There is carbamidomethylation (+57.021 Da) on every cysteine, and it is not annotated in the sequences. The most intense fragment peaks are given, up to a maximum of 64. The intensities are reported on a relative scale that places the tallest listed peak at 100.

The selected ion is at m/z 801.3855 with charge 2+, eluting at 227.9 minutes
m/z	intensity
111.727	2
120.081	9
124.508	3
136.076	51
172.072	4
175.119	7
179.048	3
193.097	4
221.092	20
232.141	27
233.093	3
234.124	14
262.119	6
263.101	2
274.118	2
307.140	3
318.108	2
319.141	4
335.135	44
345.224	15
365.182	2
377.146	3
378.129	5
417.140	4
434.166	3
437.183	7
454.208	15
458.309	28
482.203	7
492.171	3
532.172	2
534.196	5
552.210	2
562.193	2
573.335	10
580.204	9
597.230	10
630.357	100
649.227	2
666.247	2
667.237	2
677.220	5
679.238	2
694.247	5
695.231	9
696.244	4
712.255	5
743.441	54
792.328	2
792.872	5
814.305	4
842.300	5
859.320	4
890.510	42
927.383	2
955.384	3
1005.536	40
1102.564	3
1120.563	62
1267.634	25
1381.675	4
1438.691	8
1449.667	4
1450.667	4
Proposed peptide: YGNFDDFIGDLLGR (high, 99%)
Modified residues: none | Molecular formula: C73H104N18O23 | Mass error: +2.7 ppm | Intensity explained: 90% | Cleavages seen: 13 of 13 | Precursor neutral mass: 1600.756 Da | Order taken from the database: none
Labelled peaks: 175.119: y1 | 232.141: y2 | 345.224: y3 | 458.309: y4 | 573.335: y5 | 630.357: y6 | 743.441: y7 | 890.510: y8 | 1005.536: y9 | 1120.563: y10 | 1267.634: y11 | 1381.675: y12 | 1438.691: y13 | 221.092: b2 | 335.135: b3 | 482.203: b4 | 597.230: b5 | 712.255: b6 | 859.320: b7 | 318.108: b3-NH3 | 580.204: b5-NH3 | 694.247: b6-H2O | 695.231: b6-NH3 | 842.300: b7-NH3 | 955.384: b8-NH3 | 193.097: a2 | 307.140: a3 | 454.208: a4 | 792.872: parent-NH3^2 | 172.072: int. GN | 234.124: int. NF-CO | 262.119: int. NF | 263.101: int. FD | 319.141: int. GNF | 377.146: int. NFD | 378.129: int. FDD | 434.166: int. GNFD | 492.171: int. NFDD | 120.081: imm(F) | 136.076: imm(Y)

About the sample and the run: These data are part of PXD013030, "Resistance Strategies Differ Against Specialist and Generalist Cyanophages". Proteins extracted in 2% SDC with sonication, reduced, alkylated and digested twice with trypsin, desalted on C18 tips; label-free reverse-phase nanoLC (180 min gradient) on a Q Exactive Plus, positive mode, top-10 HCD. Conditions of this sample: organism: Synechococcus; treatment: cyanophage infection. Enzymatic digestion was performed using trypsin. Fragmentation technique: HCD.